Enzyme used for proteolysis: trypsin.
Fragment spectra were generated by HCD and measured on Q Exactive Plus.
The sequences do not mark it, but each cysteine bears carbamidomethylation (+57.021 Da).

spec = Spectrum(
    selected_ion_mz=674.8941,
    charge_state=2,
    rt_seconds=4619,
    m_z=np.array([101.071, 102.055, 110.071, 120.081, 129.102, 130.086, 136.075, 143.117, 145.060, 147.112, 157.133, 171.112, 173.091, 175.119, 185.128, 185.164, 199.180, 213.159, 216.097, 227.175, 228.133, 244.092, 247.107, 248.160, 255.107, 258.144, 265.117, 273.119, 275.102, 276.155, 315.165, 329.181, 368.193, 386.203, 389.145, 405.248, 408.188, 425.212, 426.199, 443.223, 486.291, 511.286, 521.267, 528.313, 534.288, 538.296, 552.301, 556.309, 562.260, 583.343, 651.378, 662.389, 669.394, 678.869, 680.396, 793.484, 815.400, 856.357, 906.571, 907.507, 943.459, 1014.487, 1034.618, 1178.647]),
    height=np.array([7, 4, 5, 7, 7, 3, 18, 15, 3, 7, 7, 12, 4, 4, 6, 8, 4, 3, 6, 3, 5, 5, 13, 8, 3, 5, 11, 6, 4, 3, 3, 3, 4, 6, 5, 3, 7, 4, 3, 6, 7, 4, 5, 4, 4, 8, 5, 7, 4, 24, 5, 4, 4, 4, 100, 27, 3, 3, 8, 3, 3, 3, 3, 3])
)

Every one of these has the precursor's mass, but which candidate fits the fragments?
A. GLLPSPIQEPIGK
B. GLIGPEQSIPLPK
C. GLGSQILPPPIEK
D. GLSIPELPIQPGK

C
Looking at matched b and y ions, we get 2 for A, 2 for B, 14 for C and 3 for D.

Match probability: 99%
Identified fragments: 101.07 (Q immonium), 102.06 (E immonium), 129.10 (y1-H2O+), 130.09 (y1-NH3+), 143.12 (a2+), 145.06 (internal GS), 147.11 (y1+), 171.11 (b2+), 199.18 (internal IL-CO), 216.10 (internal SQ), 227.18 (internal IL), 228.13 (b3+), 255.11 (internal GSQ-H2O), 258.14 (y2-H2O+), 273.12 (internal GSQ), 276.16 (y2+), 315.17 (b4+), 329.18 (internal SQI), 386.20 (internal LGSQ), 405.25 (internal LPPP), 425.21 (b5-H2O+), 426.20 (b5-NH3+), 443.22 (b5+), 486.29 (y4+), 528.31 (a6+), 534.29 (internal PPPIE), 538.30 (b6-H2O+), 556.31 (b6+), 583.34 (y5+), 651.38 (b7-H2O+), 662.39 (y6-H2O+), 669.39 (b7+), 680.40 (y6+), 793.48 (y7+), 906.57 (y8+), 1034.62 (y9+)